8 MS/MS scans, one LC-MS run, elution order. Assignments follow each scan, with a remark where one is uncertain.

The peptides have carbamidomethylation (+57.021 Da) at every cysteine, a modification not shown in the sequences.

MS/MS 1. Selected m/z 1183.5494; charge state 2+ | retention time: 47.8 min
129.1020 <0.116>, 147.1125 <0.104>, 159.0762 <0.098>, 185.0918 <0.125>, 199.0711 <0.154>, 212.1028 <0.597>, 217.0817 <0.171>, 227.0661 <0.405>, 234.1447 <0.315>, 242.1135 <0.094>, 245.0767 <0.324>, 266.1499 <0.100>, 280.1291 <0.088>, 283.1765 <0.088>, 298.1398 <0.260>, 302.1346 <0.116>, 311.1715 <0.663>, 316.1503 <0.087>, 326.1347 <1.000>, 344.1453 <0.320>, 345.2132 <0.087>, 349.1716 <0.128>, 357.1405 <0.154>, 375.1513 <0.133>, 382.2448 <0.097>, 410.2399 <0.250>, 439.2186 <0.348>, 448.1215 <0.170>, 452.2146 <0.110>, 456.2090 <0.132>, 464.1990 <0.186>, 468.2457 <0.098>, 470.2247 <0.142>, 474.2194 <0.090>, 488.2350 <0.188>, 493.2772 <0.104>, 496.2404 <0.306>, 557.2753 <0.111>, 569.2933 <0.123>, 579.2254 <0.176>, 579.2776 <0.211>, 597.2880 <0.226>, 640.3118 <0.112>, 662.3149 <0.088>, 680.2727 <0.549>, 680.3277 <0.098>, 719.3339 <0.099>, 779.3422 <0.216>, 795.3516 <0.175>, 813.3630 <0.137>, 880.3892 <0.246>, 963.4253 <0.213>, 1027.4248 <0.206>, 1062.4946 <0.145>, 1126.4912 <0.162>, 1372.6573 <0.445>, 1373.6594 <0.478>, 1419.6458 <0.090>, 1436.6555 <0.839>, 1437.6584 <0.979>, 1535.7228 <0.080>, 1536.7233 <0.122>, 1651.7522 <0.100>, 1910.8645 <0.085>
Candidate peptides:
- (ac)-SDVLGTTDVPNVVM(ox)TVTDDDSK (75%)
Fragment matches: 147.1125 (y1 +K), 234.1447 (y2 +S), 349.1716 (y3 +D), 464.1990 (y4 +D), 579.2254 (y5 +D), 680.2727 (y6 +T), 779.3422 (y7 +V), 880.3892 (y8 +T), 1027.4248 (y9 +M(ox)), 1126.4912 (y10 +V), 1436.6555 (y13 +PNV), 1535.7228 (y14 +V), 245.0767 (b2 +(ac)-SD), 344.1453 (b3 +V), 129.1020 (y1-H2O), 963.4253 (y9-CH4SO), 1062.4946 (y10-CH4SO), 1372.6573 (y13-CH4SO), 227.0661 (b2-H2O), 326.1347 (b3-H2O), 439.2186 (b4-H2O), 496.2404 (b5-H2O), 597.2880 (b6-H2O), 813.3630 (b8-H2O), 217.0817 (a2), 316.1503 (a3), 159.0762 (GT internal), 212.1028 (PN internal), 311.1715 (VPN internal), 375.1513 (GTTD internal), 410.2399 (VPNV internal), 557.2753 (PNVVM(ox) internal), 1373.6594 (y13-CH4SO+i), 1437.6584 (y13+i), 1536.7233 (y14+i)

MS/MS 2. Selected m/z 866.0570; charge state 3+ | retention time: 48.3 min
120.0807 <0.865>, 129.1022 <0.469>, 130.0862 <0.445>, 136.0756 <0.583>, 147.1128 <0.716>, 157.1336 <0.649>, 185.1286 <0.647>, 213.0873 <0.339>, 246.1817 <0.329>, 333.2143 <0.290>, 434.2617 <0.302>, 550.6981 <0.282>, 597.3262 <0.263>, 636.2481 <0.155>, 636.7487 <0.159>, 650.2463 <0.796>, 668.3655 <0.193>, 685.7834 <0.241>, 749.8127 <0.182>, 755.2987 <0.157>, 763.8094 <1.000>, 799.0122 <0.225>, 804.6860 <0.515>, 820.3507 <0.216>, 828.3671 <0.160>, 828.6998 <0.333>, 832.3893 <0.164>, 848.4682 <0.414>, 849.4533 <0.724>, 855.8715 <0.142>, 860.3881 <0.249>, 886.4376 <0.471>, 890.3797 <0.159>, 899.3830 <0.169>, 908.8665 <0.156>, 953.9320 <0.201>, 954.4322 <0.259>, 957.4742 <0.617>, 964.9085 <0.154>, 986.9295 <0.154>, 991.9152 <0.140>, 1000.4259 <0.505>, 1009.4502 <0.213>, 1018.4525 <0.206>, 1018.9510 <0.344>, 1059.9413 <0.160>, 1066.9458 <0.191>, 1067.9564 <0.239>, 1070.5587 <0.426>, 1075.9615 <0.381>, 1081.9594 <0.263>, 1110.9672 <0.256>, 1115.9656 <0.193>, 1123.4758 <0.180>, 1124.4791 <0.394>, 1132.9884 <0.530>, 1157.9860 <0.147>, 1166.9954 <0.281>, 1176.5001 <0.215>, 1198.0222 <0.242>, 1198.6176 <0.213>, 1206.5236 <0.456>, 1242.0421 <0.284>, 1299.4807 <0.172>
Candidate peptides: unidentified

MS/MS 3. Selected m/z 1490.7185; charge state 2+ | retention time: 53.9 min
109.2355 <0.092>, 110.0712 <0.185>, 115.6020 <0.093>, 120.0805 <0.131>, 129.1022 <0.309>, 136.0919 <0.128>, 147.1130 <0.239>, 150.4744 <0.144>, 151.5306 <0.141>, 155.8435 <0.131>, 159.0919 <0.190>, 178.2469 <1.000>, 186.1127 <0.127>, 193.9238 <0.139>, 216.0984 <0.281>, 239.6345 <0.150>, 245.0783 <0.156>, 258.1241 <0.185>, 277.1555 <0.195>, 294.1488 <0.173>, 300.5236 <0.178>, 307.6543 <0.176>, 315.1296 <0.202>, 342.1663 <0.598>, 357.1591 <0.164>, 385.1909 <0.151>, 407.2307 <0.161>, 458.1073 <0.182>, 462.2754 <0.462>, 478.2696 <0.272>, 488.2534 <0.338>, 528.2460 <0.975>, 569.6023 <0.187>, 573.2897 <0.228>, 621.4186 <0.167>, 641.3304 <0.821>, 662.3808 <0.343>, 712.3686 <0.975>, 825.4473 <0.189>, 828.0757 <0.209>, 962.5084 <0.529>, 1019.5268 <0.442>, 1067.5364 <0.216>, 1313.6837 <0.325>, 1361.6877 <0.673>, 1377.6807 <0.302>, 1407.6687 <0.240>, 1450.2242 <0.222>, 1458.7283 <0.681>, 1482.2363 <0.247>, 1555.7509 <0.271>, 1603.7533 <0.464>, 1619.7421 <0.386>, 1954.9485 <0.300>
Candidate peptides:
- (ac)-DLAWIALHGPM(ox)GSPDPMQTNQSIAIMK (35%)
Fragment matches: 147.1130 (y1 +K), 462.2754 (y4 +AIM), 662.3808 (y6 +SI), 1361.6877 (y12), 342.1663 (b3 +(ac)-DLA), 528.2460 (b4 +W), 641.3304 (b5 +I), 712.3686 (b6 +A), 825.4473 (b7 +L), 962.5084 (b8 +H), 1019.5268 (b9 +G), 1407.6687 (b13), 1619.7421 (b15 +PD), 129.1022 (y1-H2O), 1458.7283 (y13-H2O), 1555.7509 (y14-H2O), 216.0984 (TN internal), 258.1241 (AW internal), 357.1591 (PMQ internal), 110.0712 (H immonium), 159.0919 (W immonium)

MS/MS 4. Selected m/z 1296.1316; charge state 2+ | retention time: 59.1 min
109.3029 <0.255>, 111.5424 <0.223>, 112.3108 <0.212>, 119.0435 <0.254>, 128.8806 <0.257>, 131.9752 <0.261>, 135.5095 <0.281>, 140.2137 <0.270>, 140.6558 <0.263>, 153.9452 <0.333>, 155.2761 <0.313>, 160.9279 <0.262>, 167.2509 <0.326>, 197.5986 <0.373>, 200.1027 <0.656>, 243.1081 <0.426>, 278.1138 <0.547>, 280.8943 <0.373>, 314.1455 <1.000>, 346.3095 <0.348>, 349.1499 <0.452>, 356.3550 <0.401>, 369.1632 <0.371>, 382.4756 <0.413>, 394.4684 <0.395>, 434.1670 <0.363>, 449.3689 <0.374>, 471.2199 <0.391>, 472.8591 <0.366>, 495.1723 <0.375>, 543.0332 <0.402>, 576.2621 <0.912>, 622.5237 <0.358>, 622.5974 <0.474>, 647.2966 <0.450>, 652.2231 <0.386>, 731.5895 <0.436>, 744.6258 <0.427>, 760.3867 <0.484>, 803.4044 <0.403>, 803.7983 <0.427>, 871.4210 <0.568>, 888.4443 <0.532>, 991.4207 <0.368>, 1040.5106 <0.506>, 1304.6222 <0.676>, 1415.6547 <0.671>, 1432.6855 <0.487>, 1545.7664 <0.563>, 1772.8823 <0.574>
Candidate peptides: none found

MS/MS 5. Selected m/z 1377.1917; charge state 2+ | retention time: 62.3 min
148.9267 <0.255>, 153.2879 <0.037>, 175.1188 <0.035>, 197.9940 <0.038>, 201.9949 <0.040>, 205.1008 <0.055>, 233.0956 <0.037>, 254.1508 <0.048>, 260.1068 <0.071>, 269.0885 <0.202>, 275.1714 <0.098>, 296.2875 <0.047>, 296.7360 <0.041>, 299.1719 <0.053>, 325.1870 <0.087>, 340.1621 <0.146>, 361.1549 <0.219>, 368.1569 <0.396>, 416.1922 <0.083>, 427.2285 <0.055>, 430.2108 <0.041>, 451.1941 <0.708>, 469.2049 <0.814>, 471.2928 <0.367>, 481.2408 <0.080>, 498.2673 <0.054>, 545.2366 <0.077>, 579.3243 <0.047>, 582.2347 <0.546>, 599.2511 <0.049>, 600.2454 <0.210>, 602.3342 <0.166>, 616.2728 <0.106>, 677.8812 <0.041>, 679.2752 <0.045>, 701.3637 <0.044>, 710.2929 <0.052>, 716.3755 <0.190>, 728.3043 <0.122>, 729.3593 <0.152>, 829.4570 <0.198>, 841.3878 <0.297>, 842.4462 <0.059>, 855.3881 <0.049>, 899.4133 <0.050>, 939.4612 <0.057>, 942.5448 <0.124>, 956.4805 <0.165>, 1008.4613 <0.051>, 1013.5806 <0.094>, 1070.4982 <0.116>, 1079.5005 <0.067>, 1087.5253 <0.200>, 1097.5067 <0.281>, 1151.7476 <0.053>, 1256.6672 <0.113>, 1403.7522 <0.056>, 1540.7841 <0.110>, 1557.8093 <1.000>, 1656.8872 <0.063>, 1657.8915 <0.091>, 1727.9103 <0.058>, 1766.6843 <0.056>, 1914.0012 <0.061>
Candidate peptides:
- ND(-h2o)GVTMQIGQAVPGFNEALLNMPVGAK (85%)
Theoretical neutral mass: 2752.3677 Da | Error: +0.4 ppm | Residues whose order the peaks leave open: N1-G3, G9-Q10, P13-F15, N16-E17, P23-V24, G25-K27
Fragment matches: 275.1714 (y3 +GAK), 471.2928 (y5 +PV), 602.3342 (y6 +M), 716.3755 (y7 +N), 829.4570 (y8 +L), 942.5448 (y9 +L), 1013.5806 (y10 +A), 1256.6672 (y12 +NE), 1557.8093 (y15 +PGF), 1656.8872 (y16 +V), 1727.9103 (y17 +A), 269.0885 (b3 +ND(-h2o)G), 368.1569 (b4 +V), 469.2049 (b5 +T), 600.2454 (b6 +M), 728.3043 (b7 +Q), 841.3878 (b8 +I), 1097.5067 (b11 +GQA), 1540.7841 (y15-NH3), 451.1941 (b5-H2O), 582.2347 (b6-H2O), 710.2929 (b7-H2O), 1008.4613 (b10-H2O), 1079.5005 (b11-H2O), 340.1621 (a4), 205.1008 (TM-CO internal), 233.0956 (TM internal), 254.1508 (VPG internal), 260.1068 (MQ internal), 299.1719 (QIG internal), 325.1870 (AVPG internal), 361.1549 (TMQ internal), 416.1922 (PGFN internal), 427.2285 (QIGQ internal), 430.2108 (MQIG internal), 545.2366 (PGFNE internal), 616.2728 (PGFNEA internal), 1657.8915 (y16+i)

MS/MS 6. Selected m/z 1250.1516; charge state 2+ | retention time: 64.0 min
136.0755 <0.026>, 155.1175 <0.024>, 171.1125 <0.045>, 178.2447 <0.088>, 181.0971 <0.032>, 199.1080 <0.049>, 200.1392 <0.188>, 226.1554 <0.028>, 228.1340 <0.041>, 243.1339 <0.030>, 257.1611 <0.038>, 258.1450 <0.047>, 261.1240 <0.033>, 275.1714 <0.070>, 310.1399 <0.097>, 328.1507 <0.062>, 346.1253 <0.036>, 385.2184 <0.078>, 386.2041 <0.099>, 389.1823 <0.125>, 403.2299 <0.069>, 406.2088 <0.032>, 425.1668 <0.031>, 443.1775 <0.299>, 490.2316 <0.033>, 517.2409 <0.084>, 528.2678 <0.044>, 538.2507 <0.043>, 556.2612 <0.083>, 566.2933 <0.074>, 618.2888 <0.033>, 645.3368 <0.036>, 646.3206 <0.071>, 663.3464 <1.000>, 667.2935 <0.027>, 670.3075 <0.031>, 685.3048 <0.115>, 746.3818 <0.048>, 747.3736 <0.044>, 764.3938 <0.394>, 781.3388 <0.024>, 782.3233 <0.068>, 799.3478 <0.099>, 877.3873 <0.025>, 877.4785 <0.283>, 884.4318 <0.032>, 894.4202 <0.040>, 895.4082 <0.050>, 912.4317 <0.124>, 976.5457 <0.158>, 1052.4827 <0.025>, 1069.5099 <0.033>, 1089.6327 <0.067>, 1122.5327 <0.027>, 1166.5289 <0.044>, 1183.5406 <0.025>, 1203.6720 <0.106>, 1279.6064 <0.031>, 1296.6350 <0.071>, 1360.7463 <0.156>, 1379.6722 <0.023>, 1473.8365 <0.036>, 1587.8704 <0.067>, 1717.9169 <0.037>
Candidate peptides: none found

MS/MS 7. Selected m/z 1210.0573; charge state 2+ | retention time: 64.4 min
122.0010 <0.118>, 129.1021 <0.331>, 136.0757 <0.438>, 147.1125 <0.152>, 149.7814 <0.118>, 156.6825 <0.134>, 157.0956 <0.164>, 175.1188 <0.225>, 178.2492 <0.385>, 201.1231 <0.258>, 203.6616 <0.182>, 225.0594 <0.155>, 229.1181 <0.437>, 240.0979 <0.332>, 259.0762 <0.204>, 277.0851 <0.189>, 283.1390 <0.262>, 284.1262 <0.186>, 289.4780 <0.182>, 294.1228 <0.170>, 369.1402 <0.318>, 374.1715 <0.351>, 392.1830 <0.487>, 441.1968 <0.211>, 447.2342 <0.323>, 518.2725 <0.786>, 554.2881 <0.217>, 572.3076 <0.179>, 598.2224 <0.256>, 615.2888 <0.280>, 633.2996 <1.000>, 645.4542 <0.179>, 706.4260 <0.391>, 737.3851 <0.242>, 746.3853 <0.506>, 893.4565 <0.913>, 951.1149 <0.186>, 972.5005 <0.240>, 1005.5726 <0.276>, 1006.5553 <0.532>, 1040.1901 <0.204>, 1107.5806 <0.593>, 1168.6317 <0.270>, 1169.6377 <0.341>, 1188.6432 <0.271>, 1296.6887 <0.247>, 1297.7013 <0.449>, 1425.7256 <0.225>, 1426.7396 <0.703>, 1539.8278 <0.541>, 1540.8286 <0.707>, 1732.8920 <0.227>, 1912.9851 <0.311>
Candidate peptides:
- EQEM(ox)TSQSDFITLFIDAFH(ox)K (40%)
Fragment matches: 147.1125 (y1 +K), 447.2342 (y3 +FH(ox)), 518.2725 (y4 +A), 633.2996 (y5 +D), 746.3853 (y6 +I), 893.4565 (y7 +F), 1107.5806 (y9 +TL), 129.1021 (y1-H2O), 283.1390 (y2-NH3), 615.2888 (y5-H2O), 240.0979 (b2-H2O), 369.1402 (b3-H2O)

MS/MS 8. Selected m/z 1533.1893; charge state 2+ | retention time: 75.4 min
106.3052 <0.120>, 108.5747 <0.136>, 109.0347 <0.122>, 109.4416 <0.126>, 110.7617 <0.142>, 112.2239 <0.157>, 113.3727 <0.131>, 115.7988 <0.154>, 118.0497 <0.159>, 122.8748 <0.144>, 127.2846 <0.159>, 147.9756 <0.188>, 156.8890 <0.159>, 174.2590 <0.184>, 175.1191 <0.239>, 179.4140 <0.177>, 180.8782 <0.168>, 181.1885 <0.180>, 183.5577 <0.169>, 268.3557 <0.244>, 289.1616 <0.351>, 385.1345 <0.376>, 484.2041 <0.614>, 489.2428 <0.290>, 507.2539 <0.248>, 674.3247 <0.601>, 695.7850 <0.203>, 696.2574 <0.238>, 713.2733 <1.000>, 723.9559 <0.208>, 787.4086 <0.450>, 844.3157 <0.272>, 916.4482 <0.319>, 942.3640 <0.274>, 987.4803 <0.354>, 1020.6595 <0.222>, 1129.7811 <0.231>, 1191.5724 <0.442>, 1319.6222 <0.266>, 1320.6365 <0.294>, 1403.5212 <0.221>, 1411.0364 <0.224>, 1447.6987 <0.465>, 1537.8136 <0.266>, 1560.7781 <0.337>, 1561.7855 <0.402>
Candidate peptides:
- (+26)-DNEVNDMMATMNLIQQGFAEINAAENR (85%)
Theoretical neutral mass: 3064.3689 Da | Error: -1.6 ppm | From protein: Lipoprotein (CTI16_02160, A0A0T7AN79) | Residues whose order the peaks leave open: D1-E3, N5-D6, M8-L13, G17-F18, N22-A23, A24-E25
Fragment matches: 175.1191 (y1 +R), 289.1616 (y2 +N), 489.2428 (y4 +AE), 674.3247 (y6 +NA), 787.4086 (y7 +I), 916.4482 (y8 +E), 987.4803 (y9 +A), 1191.5724 (y11 +GF), 1319.6222 (y12 +Q), 1447.6987 (y13 +Q), 1560.7781 (y14 +I), 385.1345 (b3 +(+26)-DNE), 484.2041 (b4 +V), 713.2733 (b6 +ND), 844.3157 (b7 +M), 1320.6365 (y12+i), 1561.7855 (y14+i)

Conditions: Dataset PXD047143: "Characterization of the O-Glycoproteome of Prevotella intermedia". The specimen is from Prevotella intermedia ATCC 25611 = DSM 20706. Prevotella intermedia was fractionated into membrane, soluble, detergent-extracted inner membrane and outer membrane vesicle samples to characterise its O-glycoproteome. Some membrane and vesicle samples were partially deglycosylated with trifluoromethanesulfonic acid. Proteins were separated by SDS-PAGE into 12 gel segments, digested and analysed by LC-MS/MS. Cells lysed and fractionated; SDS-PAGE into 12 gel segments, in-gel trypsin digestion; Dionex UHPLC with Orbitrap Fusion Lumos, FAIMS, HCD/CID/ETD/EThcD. Sample conditions: strain: ATCC 25611. The peptides come from proteins digested with trypsin. Run on Orbitrap Fusion Lumos.